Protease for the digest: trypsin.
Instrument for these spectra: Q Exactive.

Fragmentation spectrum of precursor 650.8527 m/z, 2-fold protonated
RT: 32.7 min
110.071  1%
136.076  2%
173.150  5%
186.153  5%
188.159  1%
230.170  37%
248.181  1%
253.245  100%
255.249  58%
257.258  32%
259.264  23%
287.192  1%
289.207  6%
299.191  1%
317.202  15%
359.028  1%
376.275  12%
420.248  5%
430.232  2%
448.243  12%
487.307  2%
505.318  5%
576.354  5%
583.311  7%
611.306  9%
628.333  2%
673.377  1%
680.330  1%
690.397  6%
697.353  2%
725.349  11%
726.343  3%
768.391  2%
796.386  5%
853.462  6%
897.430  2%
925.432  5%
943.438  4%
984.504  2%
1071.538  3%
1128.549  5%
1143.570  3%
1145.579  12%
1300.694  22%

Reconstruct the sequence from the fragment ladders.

The uncharged mass of the precursor at m/z 650.8527 (2+) is 1299.691 Da.

We read the y series from the C-terminus, starting from water plus a proton (19.018):
y1 376.275: +357.257 = K(+229.16)
y2 505.318: +129.043 = E
y3 576.354: +71.036 = A
y4 690.397: +114.043 = N
y5 853.462: +163.065 = Y
y6 984.504: +131.042 = M
Taking the last y ion from MH+ leaves 316.19 = S with the terminal +229.16

The b-ion series, read from the N-terminus, with a start of 1.007 (one proton):
b1 317.202: +316.195 = S with the terminal +229.16
b2 448.243: +131.041 = M
b3 611.306: +163.063 = Y
b4 725.349: +114.043 = N
b5 796.386: +71.037 = A
b6 925.432: +129.046 = E
Taking water and the last b ion from MH+ leaves 357.26 = K(+229.16)

The peptide that matches is (+229.16)-SMYNAEK(+229.16), with a calculated mass of 1299.690 Da.

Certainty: confident, 99%
Assigned peaks:
- 376.275: y1
- 505.318: y2
- 576.354: y3
- 690.397: y4
- 853.462: y5
- 984.504: y6
- 317.202: b1
- 448.243: b2
- 611.306: b3
- 725.349: b4
- 796.386: b5
- 925.432: b6
- 487.307: y2-H2O
- 673.377: y4-NH3
- 430.232: b2-H2O
- 289.207: a1
- 420.248: a2
- 583.311: a3
- 697.353: a4
- 768.391: a5
- 897.430: a6
- 1300.694: parent
- 136.076: Y immonium
- 230.170: tag ion